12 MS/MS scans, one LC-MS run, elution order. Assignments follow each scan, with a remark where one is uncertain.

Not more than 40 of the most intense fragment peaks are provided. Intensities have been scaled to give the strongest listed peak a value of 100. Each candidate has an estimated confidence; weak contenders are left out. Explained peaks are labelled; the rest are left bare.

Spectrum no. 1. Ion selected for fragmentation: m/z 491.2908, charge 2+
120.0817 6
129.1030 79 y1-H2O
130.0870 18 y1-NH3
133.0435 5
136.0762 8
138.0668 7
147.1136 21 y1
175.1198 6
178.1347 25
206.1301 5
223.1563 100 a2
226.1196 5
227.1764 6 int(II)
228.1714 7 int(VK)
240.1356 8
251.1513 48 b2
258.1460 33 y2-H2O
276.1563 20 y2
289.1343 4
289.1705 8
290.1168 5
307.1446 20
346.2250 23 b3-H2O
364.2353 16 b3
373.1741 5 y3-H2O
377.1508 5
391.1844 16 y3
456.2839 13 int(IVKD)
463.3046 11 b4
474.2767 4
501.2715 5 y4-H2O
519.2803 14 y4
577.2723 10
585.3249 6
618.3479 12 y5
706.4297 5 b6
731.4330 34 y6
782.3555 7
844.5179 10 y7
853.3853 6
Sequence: HIIVKDEK 99%
Matched intensity: 77%

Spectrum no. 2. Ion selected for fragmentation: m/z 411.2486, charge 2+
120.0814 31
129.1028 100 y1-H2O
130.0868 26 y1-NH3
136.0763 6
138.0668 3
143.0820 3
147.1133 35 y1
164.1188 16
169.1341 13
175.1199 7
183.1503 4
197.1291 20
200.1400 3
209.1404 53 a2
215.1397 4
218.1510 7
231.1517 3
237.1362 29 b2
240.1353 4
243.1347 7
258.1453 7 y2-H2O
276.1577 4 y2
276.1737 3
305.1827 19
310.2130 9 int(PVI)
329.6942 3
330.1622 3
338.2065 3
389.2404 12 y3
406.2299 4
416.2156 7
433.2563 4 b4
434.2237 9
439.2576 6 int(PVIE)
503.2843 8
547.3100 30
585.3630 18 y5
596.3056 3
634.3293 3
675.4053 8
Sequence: HVPVIEK 98%
Matched intensity: 56%

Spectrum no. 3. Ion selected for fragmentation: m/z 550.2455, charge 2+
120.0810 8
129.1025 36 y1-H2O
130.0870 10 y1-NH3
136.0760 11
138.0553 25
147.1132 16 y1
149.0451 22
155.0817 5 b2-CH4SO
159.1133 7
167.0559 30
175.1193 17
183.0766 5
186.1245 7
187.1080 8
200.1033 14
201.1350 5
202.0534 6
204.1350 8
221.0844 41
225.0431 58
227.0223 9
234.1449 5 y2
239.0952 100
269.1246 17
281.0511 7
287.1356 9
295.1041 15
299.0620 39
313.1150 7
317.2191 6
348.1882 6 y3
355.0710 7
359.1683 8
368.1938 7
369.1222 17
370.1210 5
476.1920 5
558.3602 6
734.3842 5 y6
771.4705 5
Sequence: AM(ox)M(ox)SWINSK 90%
Matched intensity: 13%

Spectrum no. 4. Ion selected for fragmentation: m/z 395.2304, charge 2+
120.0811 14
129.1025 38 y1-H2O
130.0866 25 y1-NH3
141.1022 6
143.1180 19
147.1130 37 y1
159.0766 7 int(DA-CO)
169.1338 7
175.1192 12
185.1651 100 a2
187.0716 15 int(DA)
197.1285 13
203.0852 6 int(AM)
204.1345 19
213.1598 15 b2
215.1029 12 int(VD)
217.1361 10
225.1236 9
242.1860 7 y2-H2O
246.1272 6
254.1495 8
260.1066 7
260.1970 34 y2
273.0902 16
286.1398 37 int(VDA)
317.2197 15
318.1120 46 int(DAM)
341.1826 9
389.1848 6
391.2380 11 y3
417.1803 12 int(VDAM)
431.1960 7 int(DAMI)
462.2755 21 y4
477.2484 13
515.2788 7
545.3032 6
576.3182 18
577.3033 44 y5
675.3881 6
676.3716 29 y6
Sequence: LVDAMIK 45% or IVDAMIK 45%

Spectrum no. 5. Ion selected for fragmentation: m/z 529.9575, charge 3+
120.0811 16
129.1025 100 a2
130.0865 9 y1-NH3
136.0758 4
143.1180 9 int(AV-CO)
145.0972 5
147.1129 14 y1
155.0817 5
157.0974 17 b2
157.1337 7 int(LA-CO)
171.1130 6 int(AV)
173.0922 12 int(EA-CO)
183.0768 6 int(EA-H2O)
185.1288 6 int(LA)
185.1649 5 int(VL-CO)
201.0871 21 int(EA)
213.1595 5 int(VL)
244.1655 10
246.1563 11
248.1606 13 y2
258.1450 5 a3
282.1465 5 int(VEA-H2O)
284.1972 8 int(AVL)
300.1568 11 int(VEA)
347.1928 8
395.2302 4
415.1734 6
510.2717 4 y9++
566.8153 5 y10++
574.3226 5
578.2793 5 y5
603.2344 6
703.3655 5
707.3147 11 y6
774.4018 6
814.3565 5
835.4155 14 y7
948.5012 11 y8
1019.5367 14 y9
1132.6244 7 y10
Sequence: GVEAVLAIKENSETK 99%
Matched intensity: 78%

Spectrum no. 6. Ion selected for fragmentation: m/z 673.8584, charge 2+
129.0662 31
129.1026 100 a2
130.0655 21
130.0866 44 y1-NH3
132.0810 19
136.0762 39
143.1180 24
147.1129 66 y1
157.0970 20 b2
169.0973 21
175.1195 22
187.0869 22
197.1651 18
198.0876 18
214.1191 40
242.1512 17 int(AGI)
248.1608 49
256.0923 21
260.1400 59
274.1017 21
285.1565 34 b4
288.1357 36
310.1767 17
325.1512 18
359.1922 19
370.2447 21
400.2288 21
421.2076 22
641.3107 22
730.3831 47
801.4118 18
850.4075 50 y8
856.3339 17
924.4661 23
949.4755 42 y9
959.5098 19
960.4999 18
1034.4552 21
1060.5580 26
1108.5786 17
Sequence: GVAGIVGC(cam)SNLTAK 90%
Matched intensity: 32%

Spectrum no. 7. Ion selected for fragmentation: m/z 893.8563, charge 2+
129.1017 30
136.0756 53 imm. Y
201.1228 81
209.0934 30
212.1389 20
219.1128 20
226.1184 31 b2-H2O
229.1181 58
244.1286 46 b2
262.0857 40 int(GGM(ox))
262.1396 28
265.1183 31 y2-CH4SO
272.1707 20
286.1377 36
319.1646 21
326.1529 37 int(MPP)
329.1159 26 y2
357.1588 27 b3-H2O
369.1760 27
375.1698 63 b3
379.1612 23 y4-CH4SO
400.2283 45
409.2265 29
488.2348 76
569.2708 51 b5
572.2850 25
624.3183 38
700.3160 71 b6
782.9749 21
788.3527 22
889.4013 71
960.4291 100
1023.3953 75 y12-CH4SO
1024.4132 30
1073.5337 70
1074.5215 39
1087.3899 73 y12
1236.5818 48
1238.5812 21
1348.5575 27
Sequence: KDMPPMPGGGMGGMGGM(ox)Y 80%

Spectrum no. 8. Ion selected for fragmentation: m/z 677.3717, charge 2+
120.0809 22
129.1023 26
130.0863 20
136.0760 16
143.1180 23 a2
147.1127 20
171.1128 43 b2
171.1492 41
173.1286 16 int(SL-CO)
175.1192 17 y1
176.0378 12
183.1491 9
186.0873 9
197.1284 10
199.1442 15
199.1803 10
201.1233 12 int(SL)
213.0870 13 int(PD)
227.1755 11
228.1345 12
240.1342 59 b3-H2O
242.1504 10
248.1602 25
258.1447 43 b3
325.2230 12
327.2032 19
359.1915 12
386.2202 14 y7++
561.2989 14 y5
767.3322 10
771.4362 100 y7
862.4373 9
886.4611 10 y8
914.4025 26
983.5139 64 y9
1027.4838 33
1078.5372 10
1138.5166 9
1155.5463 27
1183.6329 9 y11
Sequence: VASLPDPIGEVTR 99%
Matched intensity: 50%

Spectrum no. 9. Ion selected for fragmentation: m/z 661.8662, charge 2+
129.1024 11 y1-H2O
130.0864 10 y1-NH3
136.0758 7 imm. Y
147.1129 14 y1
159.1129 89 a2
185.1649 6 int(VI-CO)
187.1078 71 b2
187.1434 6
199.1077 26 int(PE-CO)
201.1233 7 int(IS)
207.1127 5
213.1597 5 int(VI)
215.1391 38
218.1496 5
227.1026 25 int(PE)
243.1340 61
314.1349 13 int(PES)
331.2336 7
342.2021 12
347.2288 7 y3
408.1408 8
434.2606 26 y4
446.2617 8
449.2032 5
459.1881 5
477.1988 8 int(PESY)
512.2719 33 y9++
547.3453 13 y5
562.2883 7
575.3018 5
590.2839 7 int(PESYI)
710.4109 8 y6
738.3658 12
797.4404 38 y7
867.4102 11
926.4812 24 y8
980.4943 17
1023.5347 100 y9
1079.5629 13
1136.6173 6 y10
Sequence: SVIPESYISSLK 99%
Matched intensity: 71%
Further peaks fit a co-eluting peptide: IEVLEYEDLAK (2+, m/z 661.35): y2 218.1496, b2 243.1340, y3 331.2336, b3 342.2021, y4 446.2617, y5 575.3018, y6 738.3658, y7 867.4102, y8 980.4943, y9 1079.5629

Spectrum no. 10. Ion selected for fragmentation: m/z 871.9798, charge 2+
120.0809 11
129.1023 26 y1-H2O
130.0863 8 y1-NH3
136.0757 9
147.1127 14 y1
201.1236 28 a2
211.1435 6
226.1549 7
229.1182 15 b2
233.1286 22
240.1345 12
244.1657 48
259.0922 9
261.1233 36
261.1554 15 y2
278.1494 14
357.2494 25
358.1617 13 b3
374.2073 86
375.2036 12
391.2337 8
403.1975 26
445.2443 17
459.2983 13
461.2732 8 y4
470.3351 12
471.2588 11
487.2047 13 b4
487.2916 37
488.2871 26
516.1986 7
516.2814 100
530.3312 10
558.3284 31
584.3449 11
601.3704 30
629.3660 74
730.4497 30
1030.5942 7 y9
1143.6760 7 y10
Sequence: DLEELLDKVNITVNK 90%
Matched intensity: 17%

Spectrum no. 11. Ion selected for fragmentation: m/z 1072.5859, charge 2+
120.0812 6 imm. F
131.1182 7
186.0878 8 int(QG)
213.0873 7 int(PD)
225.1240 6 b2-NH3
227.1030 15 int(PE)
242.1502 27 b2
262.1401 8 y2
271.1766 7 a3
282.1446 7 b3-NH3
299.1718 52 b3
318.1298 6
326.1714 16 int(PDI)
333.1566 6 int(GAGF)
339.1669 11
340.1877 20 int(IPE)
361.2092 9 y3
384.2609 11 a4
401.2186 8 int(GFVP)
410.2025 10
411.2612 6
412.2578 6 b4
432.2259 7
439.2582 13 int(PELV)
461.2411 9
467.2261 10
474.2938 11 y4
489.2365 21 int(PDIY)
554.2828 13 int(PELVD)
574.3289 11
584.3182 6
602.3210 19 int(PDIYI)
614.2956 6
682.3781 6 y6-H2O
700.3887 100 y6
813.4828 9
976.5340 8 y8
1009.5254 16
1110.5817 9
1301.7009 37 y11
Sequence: IQGIGAGFVPDIYIPELVDK 99%
Matched intensity: 78%

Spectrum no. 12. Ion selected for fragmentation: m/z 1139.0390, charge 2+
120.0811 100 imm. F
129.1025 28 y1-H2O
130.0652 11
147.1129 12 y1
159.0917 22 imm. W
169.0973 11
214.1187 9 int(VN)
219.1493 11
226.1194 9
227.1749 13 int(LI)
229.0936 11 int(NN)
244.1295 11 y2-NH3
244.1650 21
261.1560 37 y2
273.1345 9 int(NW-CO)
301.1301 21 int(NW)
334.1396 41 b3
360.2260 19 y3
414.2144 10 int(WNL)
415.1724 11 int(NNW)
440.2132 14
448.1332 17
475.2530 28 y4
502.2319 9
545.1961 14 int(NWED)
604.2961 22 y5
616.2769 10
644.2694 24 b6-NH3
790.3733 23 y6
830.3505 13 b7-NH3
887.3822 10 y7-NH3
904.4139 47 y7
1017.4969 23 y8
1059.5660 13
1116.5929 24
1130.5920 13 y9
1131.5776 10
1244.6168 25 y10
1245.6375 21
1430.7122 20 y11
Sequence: ADFVNNWWNLINWEDVNK 99%
Matched intensity: 77%

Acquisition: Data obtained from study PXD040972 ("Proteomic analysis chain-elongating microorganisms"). Digested with trypsin. Spectra were acquired by HCD fragmentation; the instrument was Q Exactive.